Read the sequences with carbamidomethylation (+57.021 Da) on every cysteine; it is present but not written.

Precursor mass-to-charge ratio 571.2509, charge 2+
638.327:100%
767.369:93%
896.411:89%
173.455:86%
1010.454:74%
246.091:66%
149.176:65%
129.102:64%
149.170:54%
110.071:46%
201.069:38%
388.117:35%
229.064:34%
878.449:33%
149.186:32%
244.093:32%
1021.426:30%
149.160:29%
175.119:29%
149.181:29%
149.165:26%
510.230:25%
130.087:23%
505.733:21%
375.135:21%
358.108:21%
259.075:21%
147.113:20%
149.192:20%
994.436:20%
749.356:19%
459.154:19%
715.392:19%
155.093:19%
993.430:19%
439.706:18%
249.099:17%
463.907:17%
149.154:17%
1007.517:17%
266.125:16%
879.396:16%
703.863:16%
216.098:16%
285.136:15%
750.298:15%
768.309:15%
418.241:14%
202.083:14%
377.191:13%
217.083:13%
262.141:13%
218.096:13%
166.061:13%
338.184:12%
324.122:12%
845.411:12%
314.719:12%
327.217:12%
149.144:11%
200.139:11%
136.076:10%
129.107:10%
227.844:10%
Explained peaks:
- y5, 638.327
- y6, 767.369
- y7, 896.411
- y8, 1010.454
- b2, 246.091
- y1-18, 129.102
- b2-17, 229.064
- y1-17, 130.087
- y8^2, 505.733
- b3, 375.135
- b3-17, 358.108
- y1, 147.113
- y8-17 isotope, 994.436
- y6-18, 749.356
- y8-17, 993.430
- y7-18^2, 439.706
- y3, 418.241
- int. GYR, 377.191
- y2, 262.141
- a2, 218.096
- Y immonium, 136.076
Peptide call: MNEEGYRDK, probability 0.99
Modified residues: none | Monoisotopic mass: 1140.4870 Da | Precursor error: +0.2 ppm | Bonds covered: 7 of 8 | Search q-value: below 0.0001 | Species: Fusobacterium nucleatum

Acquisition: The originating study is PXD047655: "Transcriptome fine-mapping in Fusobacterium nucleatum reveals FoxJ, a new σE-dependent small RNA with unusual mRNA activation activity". Material from Fusobacterium nucleatum subsp. nucleatum ATCC 23726 was analysed. Sample details: strain: ATCC 23726; material: cells; genome: NZ_CP028109.1. Digest: trypsin. MS instrument: Orbitrap Fusion | fragmentation: HCD.